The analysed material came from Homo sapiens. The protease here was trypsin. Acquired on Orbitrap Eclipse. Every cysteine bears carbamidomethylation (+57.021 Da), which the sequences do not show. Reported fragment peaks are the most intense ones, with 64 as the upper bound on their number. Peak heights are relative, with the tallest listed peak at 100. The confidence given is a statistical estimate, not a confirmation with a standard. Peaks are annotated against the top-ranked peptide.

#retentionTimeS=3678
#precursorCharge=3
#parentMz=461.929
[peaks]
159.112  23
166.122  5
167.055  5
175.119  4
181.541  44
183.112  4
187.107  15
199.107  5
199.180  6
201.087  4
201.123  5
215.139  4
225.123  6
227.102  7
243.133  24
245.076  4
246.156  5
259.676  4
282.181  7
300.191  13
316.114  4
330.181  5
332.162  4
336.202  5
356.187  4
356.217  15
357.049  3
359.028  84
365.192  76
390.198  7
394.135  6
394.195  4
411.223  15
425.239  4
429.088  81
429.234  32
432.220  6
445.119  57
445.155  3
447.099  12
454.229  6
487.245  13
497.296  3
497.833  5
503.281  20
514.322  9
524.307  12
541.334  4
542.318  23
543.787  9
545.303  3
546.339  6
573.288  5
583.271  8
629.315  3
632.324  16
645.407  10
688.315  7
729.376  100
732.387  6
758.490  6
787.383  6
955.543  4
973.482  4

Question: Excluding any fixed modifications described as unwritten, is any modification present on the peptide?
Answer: Modifications to report: none.

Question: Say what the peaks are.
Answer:
729.376 y6
365.192 y6^2
429.234 b4
243.133 internal-LE
542.318 b5
159.112 a2
503.281 y4
632.324 y5
356.217 internal-LEL
411.223 b4-H2O
187.107 b2
300.191 b3
524.307 b5-H2O
514.322 a5
583.271 internal-PELNE
390.198 y3
227.102 internal-PE
282.181 b3-H2O
454.229 internal-PELN
225.123 internal-LE-H2O
199.107 internal-PE-CO
955.543 y8
215.139 internal-LE-CO
356.187 y6-H2O^2

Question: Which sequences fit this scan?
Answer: SVLELIPELNEK
Estimated probability: 99%

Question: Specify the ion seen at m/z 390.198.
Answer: What appears at m/z 390.198 is y3, namely the last 3 residues (NEK), charge 1+.

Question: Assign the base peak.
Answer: The peak at m/z 729.376 belongs to y6, i.e. the last 6 residues (PELNEK), charge 1+.